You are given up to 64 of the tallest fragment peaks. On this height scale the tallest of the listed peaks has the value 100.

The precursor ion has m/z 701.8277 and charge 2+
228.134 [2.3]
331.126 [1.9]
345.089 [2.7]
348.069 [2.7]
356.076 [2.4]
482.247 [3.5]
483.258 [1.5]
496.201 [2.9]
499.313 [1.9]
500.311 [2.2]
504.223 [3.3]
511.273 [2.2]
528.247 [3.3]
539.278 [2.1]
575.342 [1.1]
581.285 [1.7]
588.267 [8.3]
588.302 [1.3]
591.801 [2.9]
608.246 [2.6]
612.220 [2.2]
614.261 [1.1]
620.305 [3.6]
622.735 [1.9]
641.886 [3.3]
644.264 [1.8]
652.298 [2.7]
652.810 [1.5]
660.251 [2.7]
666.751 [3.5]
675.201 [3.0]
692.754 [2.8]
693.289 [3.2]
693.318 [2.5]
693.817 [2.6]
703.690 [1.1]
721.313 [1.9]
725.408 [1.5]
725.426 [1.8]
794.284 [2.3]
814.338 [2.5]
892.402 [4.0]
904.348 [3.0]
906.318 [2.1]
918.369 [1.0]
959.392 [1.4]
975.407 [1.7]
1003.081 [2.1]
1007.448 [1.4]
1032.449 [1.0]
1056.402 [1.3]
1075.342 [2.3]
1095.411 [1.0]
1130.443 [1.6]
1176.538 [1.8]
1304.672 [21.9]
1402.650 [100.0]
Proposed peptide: GVAPADS[Phospho]PEAPRR, 90%
PTMs: phosphorylation on S7
Chemical formula: C55H92N19O22P
Theoretical neutral mass: 1401.6402 Da
Share of listed intensity explained: 54%
Bonds covered: 5 of 12
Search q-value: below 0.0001
Protein: Ankyrin repeat and IBR domain-containing protein 1 (ANKIB1, Q9P2G1)
Protein's organism: Homo sapiens
Precursor neutral mass: 1401.641 Da
Assigned peaks: 228.134 -> b3, 499.313 -> y4, 504.223 -> y8^2, 539.278 -> y10-98^2, 588.267 -> y10^2, 660.251 -> b7-18, 693.318 -> parent-17^2, 693.817 -> parent-17^2 isotope, 725.408 -> y6, 892.402 -> y7, 904.348 -> b9, 1007.448 -> y8, 1402.650 -> parent

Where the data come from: Organism: Homo sapiens. Sample conditions: strain: HEK293T; material: cell lysate; extract: TiO2 phosphopeptide enrichment. Digested with trypsin.